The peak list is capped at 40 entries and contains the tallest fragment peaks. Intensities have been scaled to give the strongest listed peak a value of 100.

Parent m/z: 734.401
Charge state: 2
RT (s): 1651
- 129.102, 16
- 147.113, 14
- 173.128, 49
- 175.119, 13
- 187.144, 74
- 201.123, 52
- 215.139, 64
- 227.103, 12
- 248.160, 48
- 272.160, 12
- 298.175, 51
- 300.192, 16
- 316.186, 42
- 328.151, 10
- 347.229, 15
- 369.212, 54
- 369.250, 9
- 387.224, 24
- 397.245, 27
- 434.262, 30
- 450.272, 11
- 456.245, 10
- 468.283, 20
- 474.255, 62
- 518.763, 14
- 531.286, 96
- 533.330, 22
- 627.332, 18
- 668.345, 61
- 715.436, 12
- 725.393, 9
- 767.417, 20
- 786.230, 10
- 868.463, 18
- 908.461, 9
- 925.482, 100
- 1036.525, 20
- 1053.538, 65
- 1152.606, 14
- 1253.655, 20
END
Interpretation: TITVQGTVHPSATR
ID confidence: secure, 99%
Also possible: none
Intensity explained: 66%
Backbone bonds with an ion: 9 of 13
Source protein: Galectin (LOC115574269, A0A671VTX0)
Position in protein: 236-249
Species: Sparus aurata
Measured neutral mass: 1466.787 Da
Fragment ions: 175.119 [y1 +R], 531.286 [y5], 668.345 [y6 +H], 767.417 [y7 +V], 868.463 [y8 +T], 925.482 [y9 +G], 1053.538 [y10 +Q], 1152.606 [y11 +V], 1253.655 [y12 +T], 627.332 [y12^2], 215.139 [b2 +TI], 316.186 [b3 +T], 908.461 [y9-NH3], 518.763 [y10-NH3^2], 298.175 [b3-H2O], 397.245 [b4-H2O], 187.144 [a2], 725.393 [precursor-H2O^2], 173.128 [internal TV-CO], 201.123 [internal TV]

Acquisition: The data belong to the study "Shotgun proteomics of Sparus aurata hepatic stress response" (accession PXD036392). The origin of the sample is Sparus aurata. Liver proteins extracted in urea/thiourea/CHAPS, cleaned up, SP3 digestion with Trypsin/LysC; 500 ng peptides on nanoLC (50 cm C18 EASY-Spray) coupled to Q Exactive, positive-mode DDA top-10 HCD, label-free. Sample details: material: liver; trial: net handling; time: 45 days. Proteolysis: trypsin. Mass spectrometer used: Q Exactive.